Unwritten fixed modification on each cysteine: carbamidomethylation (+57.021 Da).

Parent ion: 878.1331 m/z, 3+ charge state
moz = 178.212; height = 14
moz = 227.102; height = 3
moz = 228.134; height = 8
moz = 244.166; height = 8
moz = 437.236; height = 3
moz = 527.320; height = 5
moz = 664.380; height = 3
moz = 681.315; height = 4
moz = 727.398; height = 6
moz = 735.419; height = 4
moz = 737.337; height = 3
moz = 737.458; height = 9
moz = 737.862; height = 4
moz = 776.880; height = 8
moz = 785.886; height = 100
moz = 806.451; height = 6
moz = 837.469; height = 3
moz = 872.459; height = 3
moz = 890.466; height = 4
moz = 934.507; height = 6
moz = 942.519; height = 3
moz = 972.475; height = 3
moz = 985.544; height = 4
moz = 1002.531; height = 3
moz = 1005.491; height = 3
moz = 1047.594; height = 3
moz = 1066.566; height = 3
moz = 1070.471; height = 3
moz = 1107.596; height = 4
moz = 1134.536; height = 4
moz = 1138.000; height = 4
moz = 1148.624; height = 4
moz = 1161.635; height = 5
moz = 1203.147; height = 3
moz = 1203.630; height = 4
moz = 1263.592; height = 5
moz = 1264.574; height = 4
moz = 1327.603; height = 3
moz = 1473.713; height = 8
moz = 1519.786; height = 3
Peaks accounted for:
* 228.13 = b(2)
* 806.45 = y(7)
* 934.51 = y(8)
* 1161.64 = y(10)
* 735.42 = y(6)
* 985.54 = b(9)
* 872.46 = prec-NH3³⁺
* 1002.53 = y(19)²⁺
* 1047.59 = y(9)
* 1519.79 = y(14)
* 664.38 = y(5)
* 1203.15 = y(22)²⁺
* 1066.57 = y(20)²⁺
Top hit: VQSWKGSLVQASEANLQAAKDFVR - 90%
Mods: none
Chemical formula: C116H186N34O36
Bond coverage: 11 of 23
Precursor neutral mass: 2631.377 Da
Likely co-fragmented peptide: LAPPLEEDYPELGSPK [z=2] - y(2) 244.17, y(7) 727.40, y(8) 890.47, y(9) 1005.49, y(10) 1134.54, y(13) 1473.71

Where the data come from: The sample derives from Macaca mulatta. Sample conditions: material: depleted plasma; health: cortical injury of primary motor cortex; time: 14 days after injury (before second infusion). The protease here was trypsin. MS2 spectra: HCD, acquired on Orbitrap Fusion Lumos.